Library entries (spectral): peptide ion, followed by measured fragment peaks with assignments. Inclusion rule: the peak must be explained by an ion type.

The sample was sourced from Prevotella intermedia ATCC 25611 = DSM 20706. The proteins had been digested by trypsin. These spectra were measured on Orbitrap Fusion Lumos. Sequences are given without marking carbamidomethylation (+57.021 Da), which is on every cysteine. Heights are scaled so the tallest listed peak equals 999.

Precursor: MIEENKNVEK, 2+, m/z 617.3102
104.052 132 immonium M
129.102 334 y1-H2O
130.086 91 y1-NH3
147.113 181 y1
217.137 999 a2
245.132 251 b2
276.155 68 y2
374.173 82 b3
486.244 126 y8-H2O++
489.265 91 y4
495.248 221 y8++
551.791 191 y9++
608.310 105 p-H2O++
731.404 158 y6
860.447 190 y7
958.461 58 b8
971.480 107 y8-H2O
972.471 62 y8-NH3
989.489 697 y8
1102.574 109 y9
Conf.: high, 99%

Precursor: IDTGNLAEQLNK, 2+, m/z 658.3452
129.102 610 y1-H2O
147.113 478 y1
201.122 314 a2
229.118 458 b2
261.155 578 y2
484.201 290 b5-NH3
502.297 269 y4
631.342 344 y5
702.377 999 y6
986.525 855 y9
1087.574 367 y10
1185.580 274 y11-NH3
1202.604 730 y11
Conf.: high, 99%

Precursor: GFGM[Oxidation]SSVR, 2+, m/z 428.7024
104.053 54 immonium M
120.081 514 immonium F
175.119 113 y1
177.102 999 a2
205.064 39 int. GM[Oxidation]
205.097 178 b2
215.624 13 y4-H2O++
257.161 14 y2-NH3
262.119 109 b3
266.148 26 y5-CH4SO++
274.187 24 y2
289.142 14 y5-H2O++
298.147 12 y5++
317.652 12 y6-H2O++
344.191 13 y3-NH3
361.220 81 y3
368.193 31 y7-CH4SO++
400.192 27 y7++
448.252 359 y4
531.289 81 y5-CH4SO
588.310 788 y6-CH4SO
595.286 58 y5
634.297 14 y6-H2O
652.308 492 y6
Conf.: high, 99%

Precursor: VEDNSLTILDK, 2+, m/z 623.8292
102.055 91 immonium E
129.102 159 y1-H2O
130.086 57 y1-NH3
147.113 159 y1
199.180 83 int. IL-CO
201.123 916 a2
227.065 44 int. ED-H2O
227.176 91 int. IL
229.118 550 b2
230.077 35 int. DN
244.129 38 y2-H2O
245.078 42 int. ED
262.139 226 y2
344.145 99 b3
375.224 307 y3
488.307 163 y4
589.355 326 y5
702.438 192 y6
789.470 216 y7
886.489 46 y8-NH3
903.512 210 y8
1000.523 57 y9-H2O
1001.514 103 y9-NH3
1018.539 999 y9
1129.569 83 y10-H2O
1147.577 395 y10
Conf.: high, 99%

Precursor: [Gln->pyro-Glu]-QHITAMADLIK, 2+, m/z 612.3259
86.096 176 immonium L/I
110.071 134 immonium H
129.102 86 y1-H2O
130.086 53 y1-NH3
147.112 162 y1
201.123 62 int. DL-CO
221.103 193 a2
229.118 89 int. DL
249.098 999 b2
251.150 30 int. HI
260.197 33 y2
300.155 33 int. ADL
334.187 111 a3
362.182 193 b3
373.281 77 y3
431.195 32 int. MADL
445.219 149 b4-H2O
463.229 83 b4
488.308 47 y4
516.256 103 b5-H2O
534.268 78 b5
559.345 79 y5
690.385 110 y6
736.343 48 b7
761.421 171 y7
851.372 175 b8
862.469 499 y8
964.457 51 b9
975.554 188 y9
Conf.: high, 99%